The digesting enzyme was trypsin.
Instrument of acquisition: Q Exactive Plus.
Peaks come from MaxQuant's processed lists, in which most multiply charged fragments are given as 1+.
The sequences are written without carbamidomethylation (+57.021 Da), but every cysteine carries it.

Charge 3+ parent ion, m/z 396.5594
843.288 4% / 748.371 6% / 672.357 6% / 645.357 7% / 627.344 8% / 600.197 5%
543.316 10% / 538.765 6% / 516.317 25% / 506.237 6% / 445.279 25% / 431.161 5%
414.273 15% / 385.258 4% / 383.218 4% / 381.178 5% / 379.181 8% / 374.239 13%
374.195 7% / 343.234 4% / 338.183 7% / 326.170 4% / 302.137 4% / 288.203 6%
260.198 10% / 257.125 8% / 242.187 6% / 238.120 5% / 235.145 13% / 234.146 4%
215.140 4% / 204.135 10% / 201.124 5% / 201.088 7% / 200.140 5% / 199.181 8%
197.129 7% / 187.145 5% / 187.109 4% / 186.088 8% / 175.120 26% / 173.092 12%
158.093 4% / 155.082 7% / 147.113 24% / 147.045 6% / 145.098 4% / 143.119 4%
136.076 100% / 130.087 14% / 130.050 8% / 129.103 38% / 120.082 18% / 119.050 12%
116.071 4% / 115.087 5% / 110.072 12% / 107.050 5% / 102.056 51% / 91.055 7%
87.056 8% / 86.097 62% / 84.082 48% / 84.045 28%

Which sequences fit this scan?
KLTAEEAANIK [99%]

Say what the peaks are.
84.045 -> Imm-E-H2O, 84.082 -> Imm-K-NH3, 86.097 -> Imm-L/I, 87.056 -> Imm-N, 102.056 -> Imm-E, 129.103 -> y1-H2O+, 130.087 -> y1-NH3+, 147.113 -> y1+, 242.187 -> b2+, 257.125 -> internal AAN, 260.198 -> y2+, 302.137 -> internal TAE, 343.234 -> b3+, 374.239 -> y3+, 414.273 -> b4+, 445.279 -> y4+, 516.317 -> y5+, 543.316 -> b5+, 627.344 -> y6-H2O+, 645.357 -> y6+, 672.357 -> b6+

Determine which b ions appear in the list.
b2, b3, b4, b5 and b6.

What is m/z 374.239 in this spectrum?
The peak at m/z 374.239 comes from y3+, that is, the last 3 residues (NIK), charge 1+.

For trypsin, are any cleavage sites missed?
Missed sites: 1, after K1.

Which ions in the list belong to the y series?
y1, y2, y3, y4, y5 and y6.